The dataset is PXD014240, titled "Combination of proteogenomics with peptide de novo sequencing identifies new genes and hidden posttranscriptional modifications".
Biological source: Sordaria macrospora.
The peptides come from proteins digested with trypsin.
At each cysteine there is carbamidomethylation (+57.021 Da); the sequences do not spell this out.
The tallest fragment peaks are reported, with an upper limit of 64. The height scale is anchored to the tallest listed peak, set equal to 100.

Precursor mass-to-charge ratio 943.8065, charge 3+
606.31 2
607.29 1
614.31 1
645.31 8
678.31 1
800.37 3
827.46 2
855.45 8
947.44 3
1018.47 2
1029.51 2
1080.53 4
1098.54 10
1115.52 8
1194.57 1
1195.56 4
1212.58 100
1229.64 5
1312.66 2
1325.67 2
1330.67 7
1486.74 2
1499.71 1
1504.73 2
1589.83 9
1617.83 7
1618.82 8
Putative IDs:
  RSICQPISSSITSSLPPAFFNSGYGR, high
Modified residues: only the fixed ones
Precursor mass error: +2.2 ppm
Explained intensity: 98%
Bonds covered: 11 of 25
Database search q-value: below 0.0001
Protein: Uncharacterized protein (SMACR_06411, A0A8S8ZEP7)
Residues: 188-213
Organism: Sordaria macrospora
Residues whose order the peaks leave open: R1-Q5, P6-I7, S10-I11, F20-R26
Assignments: 800.37 = y7; 947.44 = y8; 1018.47 = y9; 1115.52 = y10; 1212.58 = y11; 1325.67 = y12; 1499.71 = y14; 645.31 = b5; 855.45 = b7; 1029.51 = b9; 1229.64 = b11; 1330.67 = b12; 1504.73 = b14; 1617.83 = b15; 1194.57 = y11-H2O; 1195.56 = y11-NH3; 1098.54 = b10-H2O; 606.31 = b11-H2O++; 1312.66 = b12-H2O; 1486.74 = b14-H2O; 1080.53 = b20-NH3++; 827.46 = a7; 1589.83 = a15; 1618.82 = b15 M+1